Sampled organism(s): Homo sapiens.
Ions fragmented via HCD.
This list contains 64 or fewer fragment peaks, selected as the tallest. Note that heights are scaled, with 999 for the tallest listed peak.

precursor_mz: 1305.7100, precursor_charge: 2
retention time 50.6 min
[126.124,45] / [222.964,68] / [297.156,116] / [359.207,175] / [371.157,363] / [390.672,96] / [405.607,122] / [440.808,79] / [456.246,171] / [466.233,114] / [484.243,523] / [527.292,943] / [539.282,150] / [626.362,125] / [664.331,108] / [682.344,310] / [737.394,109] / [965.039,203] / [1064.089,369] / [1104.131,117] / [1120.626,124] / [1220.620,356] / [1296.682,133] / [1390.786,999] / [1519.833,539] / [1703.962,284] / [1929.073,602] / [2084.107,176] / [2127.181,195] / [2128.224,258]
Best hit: PASDLPTPQAIEPQAIVQQVPAPSR
Match confidence: high, 90%
PTMs: none
Formula: C115H188N32O37
Theoretical neutral mass: 2609.3813 Da
Error: +9.2 ppm
Matched intensity: 90%
From protein: Sorting nexin-8 (SNX8, Q9Y5X2)
Protein positions: 29-53
Species: Homo sapiens
Measured neutral mass: 2609.405 Da
Matched peaks:
[126.124,45] "n/a" / [222.964,68] "n/a" / [297.156,116] "internal-PQA" / [359.207,175] "y(3)" / [371.157,363] "b(4)" / [390.672,96] "n/a" / [405.607,122] "n/a" / [440.808,79] "n/a" / [456.246,171] "a(5)" / [466.233,114] "b(5)-H2O" / [484.243,523] "b(5)" / [527.292,943] "y(5)" / [539.282,150] "internal-PQAIE" / [626.362,125] "y(6)" / [664.331,108] "b(7)-H2O" / [682.344,310] "b(7)" / [737.394,109] "y(7)-NH3" / [965.039,203] "y(18)++" / [1064.089,369] "y(20)++" / [1104.131,117] "n/a" / [1120.626,124] "y(21)++" / [1220.620,356] "b(12)" / [1296.682,133] "precursor-H2O++" / [1390.786,999] "y(13)" / [1519.833,539] "y(14)" / [1703.962,284] "y(16)" / [1929.073,602] "y(18)" / [2084.107,176] "b(20)" / [2127.181,195] "y(20)" / [2128.224,258] "n/a"